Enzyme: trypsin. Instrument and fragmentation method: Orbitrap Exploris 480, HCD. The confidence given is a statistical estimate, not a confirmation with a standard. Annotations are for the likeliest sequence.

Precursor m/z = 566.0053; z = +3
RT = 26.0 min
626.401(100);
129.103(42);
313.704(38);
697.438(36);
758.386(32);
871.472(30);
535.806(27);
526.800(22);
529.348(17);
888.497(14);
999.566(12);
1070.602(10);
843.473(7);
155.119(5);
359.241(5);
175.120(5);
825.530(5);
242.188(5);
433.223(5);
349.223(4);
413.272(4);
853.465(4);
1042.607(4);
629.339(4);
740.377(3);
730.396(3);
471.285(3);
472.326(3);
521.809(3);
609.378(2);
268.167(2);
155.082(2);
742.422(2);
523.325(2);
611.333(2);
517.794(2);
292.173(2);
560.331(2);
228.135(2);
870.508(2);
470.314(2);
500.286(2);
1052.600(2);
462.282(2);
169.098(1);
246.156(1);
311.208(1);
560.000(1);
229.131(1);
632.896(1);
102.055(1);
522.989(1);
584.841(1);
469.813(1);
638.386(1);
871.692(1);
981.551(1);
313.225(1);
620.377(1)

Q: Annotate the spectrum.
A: y1 +R = 175.120; y2 +A = 246.156; y3 +I = 359.241; y4 +I = 472.326; y5 +G = 529.348; y6 +P = 626.401; y6 2+ = 313.704; y7 +A = 697.438; y7 2+ = 349.223; y8 +K = 825.530; y8 2+ = 413.272; y9 2+ +L = 469.813; y14 3+ = 522.989; b3 +EFR = 433.223; b5 +PV = 629.339; b6 +E = 758.386; b7 +L = 871.472; b8 +K = 999.566; b8 2+ = 500.286; b9 +A = 1070.602; b9 2+ = 535.806; y2-NH3 = 229.131; y6-NH3 = 609.378; b5-H2O = 611.333; b6-H2O = 740.377; b7-H2O = 853.465; b8-H2O = 981.551; b9-H2O = 1052.600; b9-H2O 2+ = 526.800; a1 = 102.055; a6 = 730.396; a7 = 843.473; a9 = 1042.607; prec-H2O 3+ = 560.000; prec-NH3 3+ = 560.331; internal PG = 155.082; internal AP = 169.098; internal LK = 242.188; internal PGI = 268.167; internal LKA = 313.225; internal PVELKA = 638.386; y14 3+ 13C = 523.325

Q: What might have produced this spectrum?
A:
- EFRPVELKAPGIIAR - 99%